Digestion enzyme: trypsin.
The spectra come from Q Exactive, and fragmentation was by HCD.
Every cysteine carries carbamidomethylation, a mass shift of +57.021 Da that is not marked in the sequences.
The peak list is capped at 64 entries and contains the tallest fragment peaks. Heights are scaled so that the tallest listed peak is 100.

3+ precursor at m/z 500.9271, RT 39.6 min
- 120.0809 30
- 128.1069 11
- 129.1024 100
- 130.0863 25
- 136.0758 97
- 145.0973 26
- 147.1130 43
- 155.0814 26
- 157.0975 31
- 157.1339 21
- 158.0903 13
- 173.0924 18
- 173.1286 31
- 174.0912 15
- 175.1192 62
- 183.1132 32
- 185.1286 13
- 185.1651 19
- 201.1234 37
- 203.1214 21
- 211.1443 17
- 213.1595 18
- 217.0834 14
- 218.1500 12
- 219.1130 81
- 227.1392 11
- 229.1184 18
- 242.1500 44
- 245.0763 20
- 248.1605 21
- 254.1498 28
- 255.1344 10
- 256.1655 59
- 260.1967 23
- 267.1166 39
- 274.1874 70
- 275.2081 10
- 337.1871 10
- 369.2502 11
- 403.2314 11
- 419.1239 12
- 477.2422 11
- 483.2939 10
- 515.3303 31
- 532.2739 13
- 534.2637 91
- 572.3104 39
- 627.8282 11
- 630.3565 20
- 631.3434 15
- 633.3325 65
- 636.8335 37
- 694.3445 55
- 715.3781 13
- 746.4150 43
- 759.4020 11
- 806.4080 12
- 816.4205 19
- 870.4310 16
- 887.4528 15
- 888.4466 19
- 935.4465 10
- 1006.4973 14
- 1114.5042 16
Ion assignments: 175.12 is y1, 274.19 is y2, 403.23 is y3, 532.27 is y4, 631.34 is y5, 759.40 is y6, 888.45 is y7, 572.31 is y9++, 636.83 is y10++, 694.34 is y11++, 229.12 is b2, 870.43 is b7, 158.09 is y1-NH3, 627.83 is y10-H2O++, 201.12 is a2
Candidate: LN[Deamidated]EVREQVEEVR - 99%
Elemental formula: C62H105N19O24
Monoisotopic mass: 1499.7580 Da
Error: +1.0 ppm
Explained intensity: 24%